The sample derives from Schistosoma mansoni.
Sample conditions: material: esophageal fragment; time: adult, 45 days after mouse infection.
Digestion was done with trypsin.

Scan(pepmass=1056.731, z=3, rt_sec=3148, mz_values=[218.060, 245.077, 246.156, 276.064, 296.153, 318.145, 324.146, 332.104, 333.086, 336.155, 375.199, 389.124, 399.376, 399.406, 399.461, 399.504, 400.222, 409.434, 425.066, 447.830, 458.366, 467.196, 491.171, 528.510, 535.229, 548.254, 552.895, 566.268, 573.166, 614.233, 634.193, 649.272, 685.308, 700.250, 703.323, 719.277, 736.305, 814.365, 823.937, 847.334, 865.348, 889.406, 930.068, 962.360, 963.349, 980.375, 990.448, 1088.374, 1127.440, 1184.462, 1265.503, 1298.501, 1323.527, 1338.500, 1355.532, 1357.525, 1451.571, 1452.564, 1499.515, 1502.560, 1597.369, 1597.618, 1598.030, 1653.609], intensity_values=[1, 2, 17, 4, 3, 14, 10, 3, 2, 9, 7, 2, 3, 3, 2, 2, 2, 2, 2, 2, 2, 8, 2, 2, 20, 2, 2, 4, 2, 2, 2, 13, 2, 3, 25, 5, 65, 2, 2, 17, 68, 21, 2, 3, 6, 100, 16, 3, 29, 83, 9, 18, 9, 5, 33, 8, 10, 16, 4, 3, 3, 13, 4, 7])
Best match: STFMVHWTC(cam)DGESDC(cam)GNGFDESNC(cam)EAR, probability 99%
Mods: carbamidomethylation on C9, carbamidomethylation on C15 and carbamidomethylation on C24
Chemical formula: C127H182N38O50S4
Calculated monoisotopic mass: 3167.1750 Da
Bond coverage: 19 of 26
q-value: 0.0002
Precursor neutral mass: 3167.171 Da
Stretches of unproven order: S1-F3, C9-D10, G11-E12, S13-C15, A26-R27
Annotation:
| m/z | ion |
|---|---|
| 218.06 | int(C(cam)G) |
| 245.08 | int(DE) |
| 246.16 | y2 |
| 276.06 | int(C(cam)D) |
| 296.15 | int(HW-CO) |
| 318.15 | b3-H2O |
| 324.15 | int(HW) |
| 332.10 | int(C(cam)GN) |
| 333.09 | int(C(cam)DG) |
| 336.16 | b3 |
| 375.20 | y3 |
| 389.12 | int(C(cam)GNG) |
| 467.20 | b4 |
| 535.23 | y4 |
| 548.25 | b5-H2O |
| 566.27 | b5 |
| 649.27 | y5 |
| 685.31 | b6-H2O |
| 703.32 | b6 |
| 719.28 | y6-NH3 |
| 736.31 | y6 |
| 847.33 | y7-H2O |
| 865.35 | y7 |
| 889.41 | b7 |
| 962.36 | y8-H2O |
| 963.35 | y8-NH3 |
| 980.38 | y8 |
| 990.45 | b8 |
| 1127.44 | y9 |
| 1184.46 | y10 |
| 1265.50 | b10 |
| 1298.50 | y11 |
| 1338.50 | y12-NH3 |
| 1355.53 | y12 |
| 1451.57 | b12 |
| 1452.56 | b12 M+1 |